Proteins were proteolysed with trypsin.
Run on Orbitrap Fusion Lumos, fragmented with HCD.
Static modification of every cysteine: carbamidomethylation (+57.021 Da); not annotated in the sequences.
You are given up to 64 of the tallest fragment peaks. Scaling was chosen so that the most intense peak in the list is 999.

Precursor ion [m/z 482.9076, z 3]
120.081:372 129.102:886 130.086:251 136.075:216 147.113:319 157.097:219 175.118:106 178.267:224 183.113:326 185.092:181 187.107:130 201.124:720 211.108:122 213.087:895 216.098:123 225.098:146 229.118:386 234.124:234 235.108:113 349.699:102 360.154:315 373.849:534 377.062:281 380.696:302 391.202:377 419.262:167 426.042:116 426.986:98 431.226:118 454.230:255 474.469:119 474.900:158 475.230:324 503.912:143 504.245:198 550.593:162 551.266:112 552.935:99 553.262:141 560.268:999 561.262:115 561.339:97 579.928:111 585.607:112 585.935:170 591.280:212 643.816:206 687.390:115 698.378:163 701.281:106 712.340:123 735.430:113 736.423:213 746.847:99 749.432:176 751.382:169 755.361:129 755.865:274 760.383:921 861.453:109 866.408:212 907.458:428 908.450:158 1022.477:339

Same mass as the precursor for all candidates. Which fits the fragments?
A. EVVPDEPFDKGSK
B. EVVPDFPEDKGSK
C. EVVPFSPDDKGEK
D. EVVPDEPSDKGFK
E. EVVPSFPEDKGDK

B = EVVPDFPEDKGSK.

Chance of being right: 99%
Fragment ions: y1 147.113, y4 419.262, y7 760.383, y7++ 380.696, y8 907.458, y8++ 454.230, y9 1022.477, y10++ 560.268, y10+++ 373.849, b2 229.118, y1-H2O 129.102, y1-NH3 130.086, y10-H2O++ 551.266, b2-H2O 211.108, a2 201.124, PDF internal 360.154, PDFPED internal 701.281, imm F 120.081